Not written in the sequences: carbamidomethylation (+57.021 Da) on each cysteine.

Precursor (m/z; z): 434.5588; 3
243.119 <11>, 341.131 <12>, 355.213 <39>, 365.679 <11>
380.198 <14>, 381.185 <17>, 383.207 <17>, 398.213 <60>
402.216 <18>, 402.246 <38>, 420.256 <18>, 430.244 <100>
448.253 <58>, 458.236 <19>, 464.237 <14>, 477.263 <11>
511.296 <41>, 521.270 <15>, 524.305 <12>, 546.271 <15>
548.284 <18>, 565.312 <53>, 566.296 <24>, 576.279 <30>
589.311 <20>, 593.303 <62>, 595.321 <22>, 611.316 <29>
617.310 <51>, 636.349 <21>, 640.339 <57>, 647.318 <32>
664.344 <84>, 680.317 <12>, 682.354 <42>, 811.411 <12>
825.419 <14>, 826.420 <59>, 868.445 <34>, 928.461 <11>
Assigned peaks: 381.185 [y3-NH3], 398.213 [y3], 458.236 [b4-H2O], 464.237 [y7(2+)], 511.296 [y4], 640.339 [y5], 826.420 [y6]
Best hit: FQVTWELHNK
Certainty: 99%
Modifications: none
Chemical formula: C61H88N16O16
Precursor mass error: -1.4 ppm
Intensity explained: 22%
Protein: Protein FAM193A (Fam193a, Q8CGI1)
Protein positions: 63-72
Observed mass: 1300.655 Da

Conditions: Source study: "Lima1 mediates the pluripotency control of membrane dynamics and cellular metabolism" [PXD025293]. Sampled organism(s): Mus musculus. Sample details: treatment: proximity-dependent biotinylation of Lima1 interactors; extract: anti-biotin antibody enrichment of biotinylated peptides. The protease used was trypsin. The peptides were measured on timsTOF Pro. Fragment m/z values are singly charged equivalents where a charge could be assigned, and as recorded otherwise.